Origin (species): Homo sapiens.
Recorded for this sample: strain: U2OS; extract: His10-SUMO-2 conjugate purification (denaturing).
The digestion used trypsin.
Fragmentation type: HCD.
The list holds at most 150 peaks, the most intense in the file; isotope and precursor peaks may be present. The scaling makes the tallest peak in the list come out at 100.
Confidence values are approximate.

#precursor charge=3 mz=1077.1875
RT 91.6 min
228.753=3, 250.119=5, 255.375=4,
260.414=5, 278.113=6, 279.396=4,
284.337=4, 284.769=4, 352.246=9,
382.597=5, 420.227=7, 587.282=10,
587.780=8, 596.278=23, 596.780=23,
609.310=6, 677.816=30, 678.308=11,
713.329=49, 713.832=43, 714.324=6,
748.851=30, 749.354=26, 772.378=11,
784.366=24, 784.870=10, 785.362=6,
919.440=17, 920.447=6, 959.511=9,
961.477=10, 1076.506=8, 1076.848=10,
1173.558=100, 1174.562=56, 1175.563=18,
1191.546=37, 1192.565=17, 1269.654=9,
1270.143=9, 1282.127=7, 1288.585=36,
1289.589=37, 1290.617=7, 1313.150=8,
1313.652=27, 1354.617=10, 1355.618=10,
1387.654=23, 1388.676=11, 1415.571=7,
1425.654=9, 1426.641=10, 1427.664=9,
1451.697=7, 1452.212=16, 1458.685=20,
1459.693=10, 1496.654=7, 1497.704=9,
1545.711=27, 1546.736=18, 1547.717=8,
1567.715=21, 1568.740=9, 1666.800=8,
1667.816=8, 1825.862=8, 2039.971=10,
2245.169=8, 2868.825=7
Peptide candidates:
- QRNLNYFSNAYAAAVSAVDPDAGNGELC(cam)IK isolated at M+1 [0.55]
Observed mass: 3228.541 Da (M+1 peak)
Interpreted peaks: 420.227 y3 | 961.477 y9 | 1173.558 y11 | 587.282 y11^2+ | 1288.585 y12 | 1387.654 y13 | 1458.685 y14 | 1545.711 y15 | 609.310 b5-NH3 | 772.378 b6-NH3 | 919.440 b7-NH3 | 1191.546 b10-NH3 | 596.278 b10-NH3^2+ | 1354.617 b11-NH3 | 677.816 b11-NH3^2+ | 1425.654 b12-NH3 | 713.329 b12-NH3^2+ | 748.851 b13-NH3^2+ | 1567.715 b14-NH3 | 784.366 b14-NH3^2+ | 1666.800 b15-NH3 | 1076.848 prec^3+ | 250.119 internal NY-CO | 278.113 internal NY | 587.780 y11^2+ isotope | 596.780 b10-NH3^2+ isotope | 713.832 b12-NH3^2+ isotope | 749.354 b13-NH3^2+ isotope | 784.870 b14-NH3^2+ isotope | 920.447 b7-NH3 isotope | 1174.562 y11 isotope | 1175.563 y11 2nd isotope | 1289.589 y12 isotope | 1355.618 b11-NH3 isotope | 1459.693 y14 isotope | 1667.816 b15-NH3 isotope